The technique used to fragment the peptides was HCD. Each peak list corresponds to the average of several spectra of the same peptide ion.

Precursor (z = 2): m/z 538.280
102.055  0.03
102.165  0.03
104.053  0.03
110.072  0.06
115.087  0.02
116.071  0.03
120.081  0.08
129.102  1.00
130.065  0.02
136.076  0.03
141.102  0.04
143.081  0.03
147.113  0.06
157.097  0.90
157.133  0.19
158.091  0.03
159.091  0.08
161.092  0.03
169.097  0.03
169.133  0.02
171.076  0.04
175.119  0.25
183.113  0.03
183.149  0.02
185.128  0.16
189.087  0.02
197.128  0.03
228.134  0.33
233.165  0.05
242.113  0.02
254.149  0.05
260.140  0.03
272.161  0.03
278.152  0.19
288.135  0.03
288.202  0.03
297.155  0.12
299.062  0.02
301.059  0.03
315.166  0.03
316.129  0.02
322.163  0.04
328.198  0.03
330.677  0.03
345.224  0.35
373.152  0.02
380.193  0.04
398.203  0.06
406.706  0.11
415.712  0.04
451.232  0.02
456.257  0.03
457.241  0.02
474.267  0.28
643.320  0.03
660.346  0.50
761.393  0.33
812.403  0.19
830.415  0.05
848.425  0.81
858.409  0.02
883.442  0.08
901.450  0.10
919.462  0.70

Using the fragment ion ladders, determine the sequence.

A neutral mass of 1074.545 Da follows from the precursor at m/z 538.280 with charge 2+.

Take water plus a proton (19.018) as the start and read the y series from the C-terminus:
y1 175.119: +156.101 = R
y2 288.202: +113.083 = L/I
y3 345.224: +57.022 = G
y4 474.267: +129.043 = E
y5 660.346: +186.079 = W
y6 761.393: +101.047 = T
y7 848.425: +87.032 = S
y8 919.462: +71.037 = A
Mass difference, last y ion to MH+: 156.09 = a gap (could be R, or G + V, in either order)

b ladder as read from the N-terminus, with a proton (1.007) as the base:
b ion 157.097: +156.090 = a gap (could be R, or G + V, in either order)
b ion 228.134: +71.037 = A
b ion 315.166: +87.032 = S

That gives (156.090 Da)ASTWEGLR; these steps do not settle the rest. Mass does not tell L from I, so L stands for either.

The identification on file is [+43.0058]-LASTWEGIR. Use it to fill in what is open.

- [+43.0058]-L: calculated 156.090, observed 156.090
Calculated mass 1074.546 Da; observed 1074.545 Da.

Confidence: almost certain
Annotation:
175.12,y(1)
288.20,y(2)
345.22,y(3)
474.27,y(4)
660.35,y(5)
330.68,y(5)^2
761.39,y(6)
848.43,y(7)
919.46,y(8)
157.10,b(1)
228.13,b(2)
315.17,b(3)
158.09,y(1)-NH3
328.20,y(3)-NH3
456.26,y(4)-H2O
457.24,y(4)-NH3
643.32,y(5)-NH3
322.16,y(5)-NH3^2
830.42,y(7)-H2O
415.71,y(7)-H2O^2
451.23,y(8)-H2O^2
297.16,b(3)-H2O
398.20,b(4)-H2O
129.10,a(1)
161.09,internal ST-CO
171.08,internal ST-H2O
189.09,internal ST
260.14,internal TW-CO
288.14,internal TW
316.13,internal WE
373.15,internal WEG
102.06,immonium E
159.09,immonium W